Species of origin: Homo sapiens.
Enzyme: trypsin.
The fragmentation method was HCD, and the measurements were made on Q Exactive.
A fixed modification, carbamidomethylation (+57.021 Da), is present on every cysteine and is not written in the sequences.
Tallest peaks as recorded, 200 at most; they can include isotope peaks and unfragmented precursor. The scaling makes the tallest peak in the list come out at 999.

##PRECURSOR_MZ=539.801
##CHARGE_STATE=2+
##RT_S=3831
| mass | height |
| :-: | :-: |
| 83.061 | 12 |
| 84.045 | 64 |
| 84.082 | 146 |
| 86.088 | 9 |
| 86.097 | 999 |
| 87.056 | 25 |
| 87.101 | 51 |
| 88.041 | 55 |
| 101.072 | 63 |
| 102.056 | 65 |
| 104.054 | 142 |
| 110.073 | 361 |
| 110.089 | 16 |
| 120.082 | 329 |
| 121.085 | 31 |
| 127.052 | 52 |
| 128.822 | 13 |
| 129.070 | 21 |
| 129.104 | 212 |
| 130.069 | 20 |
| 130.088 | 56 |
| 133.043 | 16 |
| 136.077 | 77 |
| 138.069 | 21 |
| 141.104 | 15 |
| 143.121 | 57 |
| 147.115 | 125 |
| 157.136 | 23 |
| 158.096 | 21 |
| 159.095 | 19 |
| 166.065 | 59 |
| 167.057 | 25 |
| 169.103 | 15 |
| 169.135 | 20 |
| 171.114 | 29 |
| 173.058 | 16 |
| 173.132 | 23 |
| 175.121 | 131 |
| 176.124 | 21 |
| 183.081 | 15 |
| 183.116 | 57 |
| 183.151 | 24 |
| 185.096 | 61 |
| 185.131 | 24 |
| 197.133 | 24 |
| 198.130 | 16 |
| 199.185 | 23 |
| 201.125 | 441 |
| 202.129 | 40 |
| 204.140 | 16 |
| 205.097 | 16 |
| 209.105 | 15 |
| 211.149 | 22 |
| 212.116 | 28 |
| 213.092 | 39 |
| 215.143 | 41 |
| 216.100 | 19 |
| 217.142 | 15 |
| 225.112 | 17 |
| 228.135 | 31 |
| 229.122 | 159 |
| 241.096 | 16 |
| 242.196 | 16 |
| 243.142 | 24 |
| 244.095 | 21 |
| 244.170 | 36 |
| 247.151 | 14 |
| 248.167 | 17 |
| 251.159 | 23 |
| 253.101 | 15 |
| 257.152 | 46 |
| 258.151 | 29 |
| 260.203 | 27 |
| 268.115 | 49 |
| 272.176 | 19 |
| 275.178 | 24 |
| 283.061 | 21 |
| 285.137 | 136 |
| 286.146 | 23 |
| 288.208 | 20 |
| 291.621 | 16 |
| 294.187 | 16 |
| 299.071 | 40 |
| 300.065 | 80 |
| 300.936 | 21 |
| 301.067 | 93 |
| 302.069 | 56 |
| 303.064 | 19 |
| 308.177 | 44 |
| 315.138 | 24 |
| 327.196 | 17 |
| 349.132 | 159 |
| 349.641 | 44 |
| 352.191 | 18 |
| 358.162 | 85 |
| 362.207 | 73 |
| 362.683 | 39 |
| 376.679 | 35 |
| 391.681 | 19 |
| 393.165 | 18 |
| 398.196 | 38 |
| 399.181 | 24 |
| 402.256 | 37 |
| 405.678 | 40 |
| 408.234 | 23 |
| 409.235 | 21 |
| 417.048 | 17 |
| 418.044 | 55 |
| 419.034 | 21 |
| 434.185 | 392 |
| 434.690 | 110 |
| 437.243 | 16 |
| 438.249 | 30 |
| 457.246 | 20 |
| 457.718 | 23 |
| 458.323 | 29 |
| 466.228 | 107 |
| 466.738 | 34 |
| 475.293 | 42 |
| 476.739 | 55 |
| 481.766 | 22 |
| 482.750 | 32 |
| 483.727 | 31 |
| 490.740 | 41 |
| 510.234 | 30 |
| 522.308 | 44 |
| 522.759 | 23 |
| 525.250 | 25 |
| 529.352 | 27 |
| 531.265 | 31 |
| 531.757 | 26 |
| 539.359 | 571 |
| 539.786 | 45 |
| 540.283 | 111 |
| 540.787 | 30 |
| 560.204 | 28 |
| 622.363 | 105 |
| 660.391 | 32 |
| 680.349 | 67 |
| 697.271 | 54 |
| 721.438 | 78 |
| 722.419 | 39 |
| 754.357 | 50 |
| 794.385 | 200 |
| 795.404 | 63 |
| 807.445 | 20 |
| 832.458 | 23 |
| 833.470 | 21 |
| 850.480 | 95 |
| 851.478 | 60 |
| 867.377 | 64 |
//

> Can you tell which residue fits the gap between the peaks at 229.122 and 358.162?
Peak-to-peak difference 129.040; matches glutamate (E), residue mass 129.043.

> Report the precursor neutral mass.
1077.587 Da [(m/z − 1.00728) × 2].

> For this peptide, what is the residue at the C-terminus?
Lysine, i.e. K.

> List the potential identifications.
DLEVFLSQK
Est. probability: 0.99

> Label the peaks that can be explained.
ion	m/z
imm L/I	86.097
a2	201.125
imm F	120.082
y1-H2O	129.104
b2	229.122
imm K-NH3	84.082
y1	147.115
y5	622.363
y7	850.480
b3	358.162
y6	721.438
y3	362.207
imm E	102.056
imm E-H2O	84.045
imm Q	101.072
y7 iso1	851.478
y1-NH3	130.088
a1	88.041
imm L/I iso1	87.101
y4	475.293
a2 iso1	202.129
imm F iso1	121.085
y2-NH3	258.151
y2	275.178
y7-H2O	832.458